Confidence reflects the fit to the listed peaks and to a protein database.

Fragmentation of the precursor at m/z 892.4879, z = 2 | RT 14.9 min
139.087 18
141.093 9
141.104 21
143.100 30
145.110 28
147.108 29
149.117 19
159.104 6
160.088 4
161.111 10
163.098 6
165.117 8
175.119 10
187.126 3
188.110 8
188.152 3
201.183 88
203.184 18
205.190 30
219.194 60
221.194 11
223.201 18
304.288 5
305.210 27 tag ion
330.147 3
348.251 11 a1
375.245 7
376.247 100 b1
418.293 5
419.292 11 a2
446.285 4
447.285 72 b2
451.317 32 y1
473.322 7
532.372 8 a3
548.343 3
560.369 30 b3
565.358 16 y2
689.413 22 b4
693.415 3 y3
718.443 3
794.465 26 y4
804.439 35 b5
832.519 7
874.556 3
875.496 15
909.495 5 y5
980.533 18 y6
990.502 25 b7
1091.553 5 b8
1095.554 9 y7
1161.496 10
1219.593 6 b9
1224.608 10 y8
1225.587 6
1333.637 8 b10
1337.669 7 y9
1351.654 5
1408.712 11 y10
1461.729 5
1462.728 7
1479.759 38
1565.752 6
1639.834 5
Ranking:
#1 [+304.2054]-AAIEDADTQNK[+304.2054] (99%)
Mods: an iTRAQ 8-plex tag on the N-terminus and an iTRAQ 8-plex tag on K11
Monoisotopic mass: 1782.9573 Da
Mass error: +2.2 ppm
Backbone bonds with an ion: 10 of 10
Observed mass: 1782.961 Da
Residues whose order the peaks leave open: none

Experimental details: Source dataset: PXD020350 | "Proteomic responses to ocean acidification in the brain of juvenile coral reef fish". The sample originates from Acanthochromis polyacanthus. Sample details: material: whole brain; time: juvenile, 5 weeks old; extract: protein, tryptic peptides, SCX fractionated; mixed channels: control and elevated CO2 (short-term, long-term, inter-generational) for sensitive and tolerant parental phenotypes. The enzyme used for digestion was trypsin. The mass spectrometer used for acquisition was Q Exactive HF.